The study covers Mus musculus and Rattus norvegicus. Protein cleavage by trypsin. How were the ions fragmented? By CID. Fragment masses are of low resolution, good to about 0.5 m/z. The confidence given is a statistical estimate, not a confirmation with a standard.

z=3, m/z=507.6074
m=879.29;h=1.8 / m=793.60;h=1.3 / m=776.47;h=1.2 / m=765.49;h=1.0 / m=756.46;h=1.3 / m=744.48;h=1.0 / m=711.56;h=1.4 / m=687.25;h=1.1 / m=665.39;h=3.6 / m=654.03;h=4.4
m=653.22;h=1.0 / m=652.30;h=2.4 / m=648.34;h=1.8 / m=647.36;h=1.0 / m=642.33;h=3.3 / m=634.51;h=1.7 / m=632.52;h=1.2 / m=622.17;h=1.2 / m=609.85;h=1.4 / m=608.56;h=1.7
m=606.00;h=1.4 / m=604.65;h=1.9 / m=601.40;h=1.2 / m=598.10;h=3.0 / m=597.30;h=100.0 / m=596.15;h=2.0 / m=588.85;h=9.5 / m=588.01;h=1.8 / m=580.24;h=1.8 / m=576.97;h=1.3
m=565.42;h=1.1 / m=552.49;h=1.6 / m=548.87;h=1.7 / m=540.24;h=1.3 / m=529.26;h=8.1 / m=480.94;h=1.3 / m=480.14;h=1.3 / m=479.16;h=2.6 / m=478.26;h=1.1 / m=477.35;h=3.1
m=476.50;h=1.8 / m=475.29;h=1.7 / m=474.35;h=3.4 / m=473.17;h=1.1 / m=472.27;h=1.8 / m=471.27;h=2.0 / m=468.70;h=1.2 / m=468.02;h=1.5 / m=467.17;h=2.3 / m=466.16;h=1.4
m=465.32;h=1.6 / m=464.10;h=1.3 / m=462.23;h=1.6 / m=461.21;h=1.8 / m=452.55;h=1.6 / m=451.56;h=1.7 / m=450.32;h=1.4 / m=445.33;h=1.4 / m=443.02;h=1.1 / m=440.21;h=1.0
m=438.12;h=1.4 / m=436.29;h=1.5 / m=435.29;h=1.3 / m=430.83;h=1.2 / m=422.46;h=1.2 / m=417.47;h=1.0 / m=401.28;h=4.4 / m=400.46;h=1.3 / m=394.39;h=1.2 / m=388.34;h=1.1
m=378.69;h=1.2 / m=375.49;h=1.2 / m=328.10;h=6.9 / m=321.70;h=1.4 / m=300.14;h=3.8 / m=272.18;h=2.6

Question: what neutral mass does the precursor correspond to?
Take the m/z, subtract 1.00728, multiply what remains by 3, and you get 1519.800 Da.

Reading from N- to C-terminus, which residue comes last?
The residue is arginine (R).

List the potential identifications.
[Acetyl]-GDLPLNINIQEPR
How sure: high, 99%

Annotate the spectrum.
y2 = 272.18, a3 = 300.14, b3 = 328.10, y3 = 401.28, y4 = 529.26, y10²⁺ = 597.30, y5 = 642.33, b6 = 652.30, b6 M+1 = 653.22, y11²⁺ = 654.03

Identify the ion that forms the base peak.
The ion at m/z 597.30 is y10²⁺, corresponding to the last 10 residues (PLNINIQEPR), charge 2+.